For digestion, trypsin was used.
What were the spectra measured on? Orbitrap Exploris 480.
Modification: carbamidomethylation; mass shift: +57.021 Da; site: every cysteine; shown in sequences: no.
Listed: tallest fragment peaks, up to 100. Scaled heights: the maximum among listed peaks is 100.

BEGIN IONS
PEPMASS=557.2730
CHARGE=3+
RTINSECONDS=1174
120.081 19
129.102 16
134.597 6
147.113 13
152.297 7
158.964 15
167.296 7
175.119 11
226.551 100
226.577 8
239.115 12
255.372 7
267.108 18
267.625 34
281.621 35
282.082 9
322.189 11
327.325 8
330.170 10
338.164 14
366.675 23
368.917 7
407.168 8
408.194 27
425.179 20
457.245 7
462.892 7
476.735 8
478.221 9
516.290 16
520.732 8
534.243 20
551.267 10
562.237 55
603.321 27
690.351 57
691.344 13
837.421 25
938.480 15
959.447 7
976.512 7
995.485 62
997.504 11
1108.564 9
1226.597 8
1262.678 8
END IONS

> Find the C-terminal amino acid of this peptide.
Arginine, i.e. R.

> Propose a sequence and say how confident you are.
HETGHIGTFSSGVANR
Confidence: 99%

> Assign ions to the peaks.
120.08 -> Imm-F, 175.12 -> y1, 239.12 -> a2, 267.11 -> b2, 281.62 -> b5²⁺, 338.16 -> b6²⁺, 366.68 -> b7²⁺, 407.17 -> b4-H2O, 408.19 -> b8-H2O²⁺, 425.18 -> b4, 516.29 -> y5, 534.24 -> b10²⁺, 551.27 -> prec-H2O³⁺, 562.24 -> b5, 603.32 -> y6, 690.35 -> y7, 837.42 -> y8, 995.49 -> y10, 1108.56 -> y11

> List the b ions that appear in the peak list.
b2, b4, b5, b6, b7 and b10.

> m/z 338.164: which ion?
At m/z 338.164 the ion is b6²⁺, which denotes the first 6 residues (HETGHI), charge 2+.

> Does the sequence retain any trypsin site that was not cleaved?
None.

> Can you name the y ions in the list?
y1, y5, y6, y7, y8, y10 and y11.